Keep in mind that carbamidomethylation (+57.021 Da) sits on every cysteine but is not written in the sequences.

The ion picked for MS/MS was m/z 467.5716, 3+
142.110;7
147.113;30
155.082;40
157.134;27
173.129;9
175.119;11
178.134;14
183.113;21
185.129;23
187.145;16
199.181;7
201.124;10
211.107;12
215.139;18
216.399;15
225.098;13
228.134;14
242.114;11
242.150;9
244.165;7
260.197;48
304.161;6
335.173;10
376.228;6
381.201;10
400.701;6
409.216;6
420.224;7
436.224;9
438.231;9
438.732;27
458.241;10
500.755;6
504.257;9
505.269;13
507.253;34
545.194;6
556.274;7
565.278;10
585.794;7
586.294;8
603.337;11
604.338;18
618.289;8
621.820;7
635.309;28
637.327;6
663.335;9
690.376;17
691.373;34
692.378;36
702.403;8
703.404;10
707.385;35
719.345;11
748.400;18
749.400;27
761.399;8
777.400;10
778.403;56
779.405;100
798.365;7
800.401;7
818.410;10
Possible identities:
1. ASIESLHSGPSTSK	strong, 90%
Modified residues: none | Elemental formula: C58H97N17O23 | Explained intensity: 8% | Bond coverage: 6 of 13 | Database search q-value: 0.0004 | Organism: Bos taurus | Order not fixed by the main ion series: A1-S2, S5-L6, S8-S13
Peak labels:
y1	147.113
y11++	565.278
y7	663.335
y8	800.401
y12++	621.820
a3	244.165
y11-H2O++	556.274
y8++	400.701
y10++	500.755

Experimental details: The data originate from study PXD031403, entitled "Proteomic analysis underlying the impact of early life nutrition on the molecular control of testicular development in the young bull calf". Source species: Bos taurus. The sample: material: testes parenchyma. Enzyme used for proteolysis: trypsin. Spectra were recorded on Q Exactive using HCD fragmentation.